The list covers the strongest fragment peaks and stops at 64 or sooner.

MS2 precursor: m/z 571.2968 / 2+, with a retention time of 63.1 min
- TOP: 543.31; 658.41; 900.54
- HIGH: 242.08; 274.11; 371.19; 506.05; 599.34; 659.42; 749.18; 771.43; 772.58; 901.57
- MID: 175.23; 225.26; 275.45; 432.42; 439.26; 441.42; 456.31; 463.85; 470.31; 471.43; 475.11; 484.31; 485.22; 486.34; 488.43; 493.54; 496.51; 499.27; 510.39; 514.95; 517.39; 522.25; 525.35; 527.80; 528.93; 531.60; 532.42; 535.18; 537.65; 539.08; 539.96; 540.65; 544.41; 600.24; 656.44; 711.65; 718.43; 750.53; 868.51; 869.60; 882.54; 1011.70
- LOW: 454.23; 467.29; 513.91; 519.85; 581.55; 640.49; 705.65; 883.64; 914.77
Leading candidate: LQELDGPDVR
Probability: 99%
Elemental formula: C48H80N14O18 | Calculated mass: 1140.5775 Da | Explained intensity: 69% | Cleavages seen: 8 of 9 | Observed mass: 1140.579 Da
Explained peaks: y8 at 900.54, y6 at 658.41, y5 at 543.31, y7 at 771.43, y8 isotope at 901.57, y2 at 274.11, b2 at 242.08, b3 at 371.19, y6 isotope at 659.42, b5 at 599.34, y7 isotope at 772.58, y4 at 486.34, y5 isotope at 544.41, b8 at 868.51, y8-H2O at 882.54, y9++ at 514.95, b2-NH3 at 225.26, b4 at 484.31, a4 at 456.31, b5 isotope at 600.24, y1 at 175.23, b6 at 656.44, y5-H2O at 525.35, b8 isotope at 869.60, b4-NH3 at 467.29, y8-H2O isotope at 883.64

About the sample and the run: Species listed for the study: Triticum aestivum and [Pennisetum] glaucum subsp. monodii. The sample: extract: total protein, SDS-PAGE pre-fractionated, in-gel tryptic digest. The protease used was trypsin. Instrument and fragmentation method: LTQ Orbitrap Elite, CID. Fragment masses are of low resolution, good to about 0.5 m/z.